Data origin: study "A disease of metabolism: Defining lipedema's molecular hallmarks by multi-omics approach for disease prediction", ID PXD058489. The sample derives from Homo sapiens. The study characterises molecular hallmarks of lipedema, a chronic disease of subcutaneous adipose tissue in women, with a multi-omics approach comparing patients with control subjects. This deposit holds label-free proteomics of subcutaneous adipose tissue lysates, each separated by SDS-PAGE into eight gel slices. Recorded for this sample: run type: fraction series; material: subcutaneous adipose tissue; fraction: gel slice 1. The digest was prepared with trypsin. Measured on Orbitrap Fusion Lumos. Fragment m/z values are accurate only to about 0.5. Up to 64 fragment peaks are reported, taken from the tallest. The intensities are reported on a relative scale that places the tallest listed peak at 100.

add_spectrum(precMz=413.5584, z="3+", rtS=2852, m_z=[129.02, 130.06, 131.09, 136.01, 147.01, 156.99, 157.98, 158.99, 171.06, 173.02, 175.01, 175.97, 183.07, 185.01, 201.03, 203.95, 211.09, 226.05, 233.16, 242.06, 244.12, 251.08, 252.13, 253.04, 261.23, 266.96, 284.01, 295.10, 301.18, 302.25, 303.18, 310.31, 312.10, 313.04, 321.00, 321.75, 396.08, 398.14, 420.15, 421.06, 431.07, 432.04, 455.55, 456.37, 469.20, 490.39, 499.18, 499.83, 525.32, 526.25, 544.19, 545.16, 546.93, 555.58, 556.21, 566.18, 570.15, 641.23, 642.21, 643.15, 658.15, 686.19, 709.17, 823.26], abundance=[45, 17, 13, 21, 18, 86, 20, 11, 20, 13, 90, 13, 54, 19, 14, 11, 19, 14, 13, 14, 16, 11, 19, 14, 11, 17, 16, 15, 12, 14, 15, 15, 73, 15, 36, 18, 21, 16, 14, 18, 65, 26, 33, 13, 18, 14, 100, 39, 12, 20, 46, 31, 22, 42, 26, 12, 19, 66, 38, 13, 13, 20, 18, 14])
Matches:
1. LAGRAEGSPPQR (65%)
2. another sequence or form (35%)
What each peak is:
y9^2: 499.18
y1: 175.01
a2 or y1-H2O: 156.99
y6: 641.23
y6^2: 321.00
b2: 185.01
b5: 469.20
y8^2: 421.06
b4: 398.14
y2: 303.18
b9^2: 420.15
b3: 242.06
y5-H2O: 566.18